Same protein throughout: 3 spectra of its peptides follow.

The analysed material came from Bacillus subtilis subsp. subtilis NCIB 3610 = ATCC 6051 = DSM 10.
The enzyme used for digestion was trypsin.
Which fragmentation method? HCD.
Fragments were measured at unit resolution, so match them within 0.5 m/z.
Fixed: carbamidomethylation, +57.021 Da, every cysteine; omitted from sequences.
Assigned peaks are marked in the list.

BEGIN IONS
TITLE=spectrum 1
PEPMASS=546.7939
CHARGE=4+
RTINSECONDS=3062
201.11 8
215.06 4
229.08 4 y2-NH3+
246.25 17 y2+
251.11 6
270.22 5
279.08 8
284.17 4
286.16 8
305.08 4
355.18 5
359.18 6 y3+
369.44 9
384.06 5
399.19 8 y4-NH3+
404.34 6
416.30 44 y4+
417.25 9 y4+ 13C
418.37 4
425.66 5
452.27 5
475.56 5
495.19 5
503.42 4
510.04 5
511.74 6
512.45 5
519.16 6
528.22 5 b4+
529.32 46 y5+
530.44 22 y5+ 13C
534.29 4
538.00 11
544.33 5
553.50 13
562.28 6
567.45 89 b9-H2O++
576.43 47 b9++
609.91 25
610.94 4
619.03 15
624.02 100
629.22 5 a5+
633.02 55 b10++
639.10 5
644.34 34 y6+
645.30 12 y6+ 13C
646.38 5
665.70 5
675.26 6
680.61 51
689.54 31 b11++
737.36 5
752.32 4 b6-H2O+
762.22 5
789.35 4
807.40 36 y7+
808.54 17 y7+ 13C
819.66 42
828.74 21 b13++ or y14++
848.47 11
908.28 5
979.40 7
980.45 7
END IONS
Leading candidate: ETCHELRPQLLYDLGLVK 0.99

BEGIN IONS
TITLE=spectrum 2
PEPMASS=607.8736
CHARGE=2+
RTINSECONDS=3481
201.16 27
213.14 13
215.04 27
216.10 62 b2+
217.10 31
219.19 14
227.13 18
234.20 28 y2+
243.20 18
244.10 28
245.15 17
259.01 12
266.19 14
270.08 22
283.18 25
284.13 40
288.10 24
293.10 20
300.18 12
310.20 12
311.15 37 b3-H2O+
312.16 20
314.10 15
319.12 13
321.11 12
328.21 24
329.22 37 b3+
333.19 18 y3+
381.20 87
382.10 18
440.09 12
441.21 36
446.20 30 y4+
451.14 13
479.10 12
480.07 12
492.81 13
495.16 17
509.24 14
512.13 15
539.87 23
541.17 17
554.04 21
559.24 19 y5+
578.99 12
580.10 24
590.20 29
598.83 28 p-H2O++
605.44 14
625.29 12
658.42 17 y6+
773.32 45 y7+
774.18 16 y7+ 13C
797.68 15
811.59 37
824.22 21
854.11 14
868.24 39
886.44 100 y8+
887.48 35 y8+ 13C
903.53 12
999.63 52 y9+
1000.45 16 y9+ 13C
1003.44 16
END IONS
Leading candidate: NTILDVLLVSK 0.99

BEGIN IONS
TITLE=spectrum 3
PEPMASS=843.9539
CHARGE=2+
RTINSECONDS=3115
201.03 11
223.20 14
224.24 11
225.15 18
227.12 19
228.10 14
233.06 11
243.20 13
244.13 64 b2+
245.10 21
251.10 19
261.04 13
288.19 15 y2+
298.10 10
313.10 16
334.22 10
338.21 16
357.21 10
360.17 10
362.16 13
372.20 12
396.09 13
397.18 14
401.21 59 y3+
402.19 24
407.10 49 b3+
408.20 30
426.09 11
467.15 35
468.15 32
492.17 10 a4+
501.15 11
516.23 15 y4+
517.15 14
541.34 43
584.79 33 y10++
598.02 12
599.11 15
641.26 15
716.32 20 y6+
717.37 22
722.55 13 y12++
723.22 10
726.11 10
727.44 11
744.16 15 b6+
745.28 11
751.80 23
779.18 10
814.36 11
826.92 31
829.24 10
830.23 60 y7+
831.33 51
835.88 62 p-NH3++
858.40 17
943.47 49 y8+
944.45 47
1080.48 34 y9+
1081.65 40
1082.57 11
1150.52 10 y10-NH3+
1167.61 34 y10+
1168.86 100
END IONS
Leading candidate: WGYLSHINSLDILR 0.99

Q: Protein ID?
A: Sensor histidine kinase ComP (comP, Q99027).

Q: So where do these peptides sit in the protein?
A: WGYLSHINSLDILR (82-95), NTILDVLLVSK (428-438), ETCHELRPQLLYDLGLVK (628-645).

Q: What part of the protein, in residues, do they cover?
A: 43 of the 769 residues, or 6%.